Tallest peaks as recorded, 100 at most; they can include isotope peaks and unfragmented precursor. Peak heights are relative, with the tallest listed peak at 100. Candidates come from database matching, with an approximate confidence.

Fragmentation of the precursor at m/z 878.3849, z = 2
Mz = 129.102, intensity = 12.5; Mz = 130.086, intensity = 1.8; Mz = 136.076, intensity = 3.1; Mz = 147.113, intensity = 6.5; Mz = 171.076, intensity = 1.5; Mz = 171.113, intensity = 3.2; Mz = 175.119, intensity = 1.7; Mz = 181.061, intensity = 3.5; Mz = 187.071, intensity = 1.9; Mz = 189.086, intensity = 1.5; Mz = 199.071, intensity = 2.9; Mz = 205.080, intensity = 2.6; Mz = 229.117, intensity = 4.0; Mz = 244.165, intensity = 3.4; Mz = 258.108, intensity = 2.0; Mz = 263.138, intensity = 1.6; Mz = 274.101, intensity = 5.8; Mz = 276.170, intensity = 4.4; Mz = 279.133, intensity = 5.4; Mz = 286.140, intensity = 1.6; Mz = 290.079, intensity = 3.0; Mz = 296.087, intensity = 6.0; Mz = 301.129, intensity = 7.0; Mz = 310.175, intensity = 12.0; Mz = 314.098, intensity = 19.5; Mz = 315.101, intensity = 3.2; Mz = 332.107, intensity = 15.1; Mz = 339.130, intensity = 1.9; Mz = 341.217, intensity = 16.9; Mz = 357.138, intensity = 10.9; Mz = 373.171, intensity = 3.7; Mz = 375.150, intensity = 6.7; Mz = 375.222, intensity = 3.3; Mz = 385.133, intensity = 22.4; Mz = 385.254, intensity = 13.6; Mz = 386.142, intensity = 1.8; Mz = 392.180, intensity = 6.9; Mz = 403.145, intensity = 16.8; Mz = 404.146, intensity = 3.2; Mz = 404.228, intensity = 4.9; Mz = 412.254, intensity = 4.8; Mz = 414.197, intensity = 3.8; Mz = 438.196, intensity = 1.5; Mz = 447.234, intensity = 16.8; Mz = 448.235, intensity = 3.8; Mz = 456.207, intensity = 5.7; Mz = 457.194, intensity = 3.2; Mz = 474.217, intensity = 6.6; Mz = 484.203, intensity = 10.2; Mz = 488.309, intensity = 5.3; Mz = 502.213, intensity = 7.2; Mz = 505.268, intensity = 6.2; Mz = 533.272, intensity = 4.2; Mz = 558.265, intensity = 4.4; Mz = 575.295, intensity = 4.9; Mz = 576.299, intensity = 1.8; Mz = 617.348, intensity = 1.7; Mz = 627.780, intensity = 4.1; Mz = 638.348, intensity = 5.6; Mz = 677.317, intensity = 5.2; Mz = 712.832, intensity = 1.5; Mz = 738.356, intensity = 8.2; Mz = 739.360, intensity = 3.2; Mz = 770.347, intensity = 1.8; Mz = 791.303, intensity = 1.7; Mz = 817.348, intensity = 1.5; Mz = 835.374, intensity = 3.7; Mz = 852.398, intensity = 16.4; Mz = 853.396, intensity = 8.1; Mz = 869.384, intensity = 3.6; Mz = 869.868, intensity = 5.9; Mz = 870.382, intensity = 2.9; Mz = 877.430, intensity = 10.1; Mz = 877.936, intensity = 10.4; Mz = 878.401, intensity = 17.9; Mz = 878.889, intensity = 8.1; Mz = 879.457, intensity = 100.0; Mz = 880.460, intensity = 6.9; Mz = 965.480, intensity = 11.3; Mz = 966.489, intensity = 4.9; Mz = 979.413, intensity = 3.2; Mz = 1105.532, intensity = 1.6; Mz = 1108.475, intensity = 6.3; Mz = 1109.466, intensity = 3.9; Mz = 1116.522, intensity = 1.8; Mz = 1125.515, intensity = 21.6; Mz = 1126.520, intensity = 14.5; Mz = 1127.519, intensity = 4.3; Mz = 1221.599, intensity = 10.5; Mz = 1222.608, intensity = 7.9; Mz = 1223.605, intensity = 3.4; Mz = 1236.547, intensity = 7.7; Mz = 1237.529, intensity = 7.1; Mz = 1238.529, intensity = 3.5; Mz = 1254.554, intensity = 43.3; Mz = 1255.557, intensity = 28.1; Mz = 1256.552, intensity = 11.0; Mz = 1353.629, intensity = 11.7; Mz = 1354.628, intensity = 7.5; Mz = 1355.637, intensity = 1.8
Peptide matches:
1. ESDAVEC[+57.0215]LNYQHYK [0.99]
Molecular formula: C75H110N20O27S | Theoretical neutral mass: 1754.7570 Da | Mass error: -1.0 ppm | Explained intensity: 58% | Order taken from the database: E1-S2
Identified fragments: y1-H2O 129.102; y1-NH3 130.086; imm. Y 136.076; y1 147.113; AV internal 171.113; DA internal 187.071; a2 189.086; b2-H2O 199.071; VE internal 229.117; SDA internal 274.101; DAV internal 286.140; EC[+57.0215] internal 290.079; HY internal 301.129; y2 310.175; b3-H2O 314.098; b3-H2O isotope 315.101; b3 332.107; SDAV internal 373.171; a4 375.150; b4-H2O 385.133; b4 403.145; b4 isotope 404.146; y3 447.234; y3 isotope 448.235; a5 474.217; b5-H2O 484.203; b5 502.213; y4-NH3 558.265; y4 575.295; y4 isotope 576.299; y9++ 627.780; y10++ 677.317; y11++ 712.832; y5 738.356; y5 isotope 739.360; y12++ 770.347; y6-NH3 835.374; y6 852.398; y6 isotope 853.396; p-H2O++ 869.384; p-NH3++ 869.868; y7 965.480; y7 isotope 966.489; y8 1125.515; y8 isotope 1126.520; y8 2nd isotope 1127.519; y9-H2O 1236.547; y9-NH3 1237.529; y9-NH3 isotope 1238.529; y9 1254.554; y9 isotope 1255.557; y9 2nd isotope 1256.552; y10 1353.629; y10 isotope 1354.628; y10 2nd isotope 1355.637

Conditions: Material from Homo sapiens was analysed. Sample conditions: strain: K562; treatment: none (nuclear proteome); extract: nuclear extract, FASP digest; method: label-free, SAX fractionation; fraction: SAX pH 6. Ion dissociation was performed by HCD.